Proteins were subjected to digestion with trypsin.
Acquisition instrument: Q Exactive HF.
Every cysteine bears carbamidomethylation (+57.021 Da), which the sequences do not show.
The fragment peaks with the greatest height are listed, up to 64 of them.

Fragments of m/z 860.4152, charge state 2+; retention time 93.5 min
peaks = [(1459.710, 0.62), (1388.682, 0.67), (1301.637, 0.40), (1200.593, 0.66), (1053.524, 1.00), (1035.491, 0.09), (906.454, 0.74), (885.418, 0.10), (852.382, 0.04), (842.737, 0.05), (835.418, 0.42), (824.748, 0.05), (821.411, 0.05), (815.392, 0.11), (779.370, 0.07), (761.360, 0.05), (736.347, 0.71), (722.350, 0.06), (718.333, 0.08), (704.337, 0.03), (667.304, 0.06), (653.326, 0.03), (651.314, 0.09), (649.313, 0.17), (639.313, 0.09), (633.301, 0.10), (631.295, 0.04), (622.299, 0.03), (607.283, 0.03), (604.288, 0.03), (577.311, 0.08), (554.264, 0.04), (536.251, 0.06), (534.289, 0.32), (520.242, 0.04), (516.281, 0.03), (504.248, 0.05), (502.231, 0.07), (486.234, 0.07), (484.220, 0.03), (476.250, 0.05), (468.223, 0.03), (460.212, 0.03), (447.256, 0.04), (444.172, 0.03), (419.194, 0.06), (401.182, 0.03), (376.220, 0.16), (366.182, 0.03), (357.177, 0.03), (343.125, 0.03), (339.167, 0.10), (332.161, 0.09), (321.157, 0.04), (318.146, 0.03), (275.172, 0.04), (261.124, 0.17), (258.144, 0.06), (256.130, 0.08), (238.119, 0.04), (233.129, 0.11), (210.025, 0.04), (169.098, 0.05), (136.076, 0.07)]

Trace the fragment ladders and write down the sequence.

The precursor has m/z 860.4152 and charge 2+, which gives a neutral mass of 1718.816 Da.

Starting from water plus a proton (19.018), the y series reads from the C-terminus:
y2 275.172: +256.154 = a mass that would fit K + Q
y3 376.220: +101.048 = T
y4 447.256: +71.036 = A
y5 534.289: +87.033 = S
y6 649.313: +115.024 = possibly D
y7 736.347: +87.034 = S
y8 835.418: +99.071 = V
y9 906.454: +71.036 = A
y10 1053.524: +147.070 = F
y11 1200.593: +147.069 = F
y12 1301.637: +101.044 = T
y13 1388.682: +87.045 = S
y14 1459.710: +71.028 = A
From the final y ion to the full peptide (MH+): 260.11 = a mass that would fit L/I + M(+15.99), or P + Y

b ions in order from the N-terminus, measured from a proton (1.007):
b2 261.124: +260.117 = a mass that would fit L/I + M(+15.99), or P + Y
b3 332.161: +71.037 = A
b4 419.194: +87.033 = S
b5 520.242: +101.048 = T
b6 667.304: +147.062 = F
b8 885.418: +218.114 = a mass that would fit A + F

Together the steps give [260.117]ASTFFAVS[115.024]SAT[256.154], with each open stretch written as its mass.

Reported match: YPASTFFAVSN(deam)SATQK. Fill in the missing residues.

Gap 260.117 -> YP (260.116)
Gap 115.024 -> N(deam) (115.027)
Gap 256.154 -> QK (256.154)
Peptide mass: 1718.815 Da (calculated).

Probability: 99%
What each peak is: 136.08 -> imm(Y), 169.10 -> internal PA, 233.13 -> a2, 238.12 -> internal PAS-H2O, 256.13 -> internal PAS, 258.14 -> y2-NH3, 261.12 -> b2, 275.17 -> y2, 332.16 -> b3, 357.18 -> internal PAST, 366.18 -> internal FFA, 376.22 -> y3, 401.18 -> b4-H2O, 419.19 -> b4, 447.26 -> y4, 502.23 -> b5-H2O, 504.25 -> internal PASTF, 516.28 -> y5-H2O, 520.24 -> b5, 534.29 -> y5, 639.31 -> a6, 649.31 -> y6, 651.31 -> internal PASTFF, 667.30 -> b6, 718.33 -> y7-H2O, 736.35 -> y7, 835.42 -> y8, 885.42 -> b8, 906.45 -> y9, 1053.52 -> y10, 1200.59 -> y11, 1301.64 -> y12, 1388.68 -> y13, 1459.71 -> y14